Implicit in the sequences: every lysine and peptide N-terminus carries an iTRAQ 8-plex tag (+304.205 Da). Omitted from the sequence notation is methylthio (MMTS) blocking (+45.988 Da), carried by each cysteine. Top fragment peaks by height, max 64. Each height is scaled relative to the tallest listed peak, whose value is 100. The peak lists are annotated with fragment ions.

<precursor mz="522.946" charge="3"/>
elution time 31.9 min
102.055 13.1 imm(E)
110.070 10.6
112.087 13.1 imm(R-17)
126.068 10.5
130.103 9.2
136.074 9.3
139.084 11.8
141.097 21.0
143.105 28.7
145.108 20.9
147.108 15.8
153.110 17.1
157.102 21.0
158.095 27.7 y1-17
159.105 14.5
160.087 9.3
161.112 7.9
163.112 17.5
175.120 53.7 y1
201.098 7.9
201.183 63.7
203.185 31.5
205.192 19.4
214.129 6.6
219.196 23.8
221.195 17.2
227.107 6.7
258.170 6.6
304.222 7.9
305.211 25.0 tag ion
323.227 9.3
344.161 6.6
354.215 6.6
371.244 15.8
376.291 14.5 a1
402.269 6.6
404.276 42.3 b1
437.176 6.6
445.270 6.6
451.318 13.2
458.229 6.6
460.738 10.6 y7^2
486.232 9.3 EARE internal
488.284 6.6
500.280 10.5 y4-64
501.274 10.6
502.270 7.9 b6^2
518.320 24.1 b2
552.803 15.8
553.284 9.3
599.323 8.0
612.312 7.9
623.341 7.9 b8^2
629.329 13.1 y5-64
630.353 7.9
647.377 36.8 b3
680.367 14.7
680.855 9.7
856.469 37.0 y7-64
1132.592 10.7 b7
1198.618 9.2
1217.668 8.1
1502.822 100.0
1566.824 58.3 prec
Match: VNEAREELM(ox)R, 99%
Formula: C57[13C]7H111N20[15N]O22S; Monoisotopic mass: 1565.8138 Da; Matched intensity: 37%; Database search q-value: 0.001; Residues the ladder does not order: A4-E6

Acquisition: The sample was prepared from Homo sapiens. Experimental condition: strain: Calu-3; material: cells. Proteolysis: trypsin. For these measurements the instrument was TripleTOF 5600.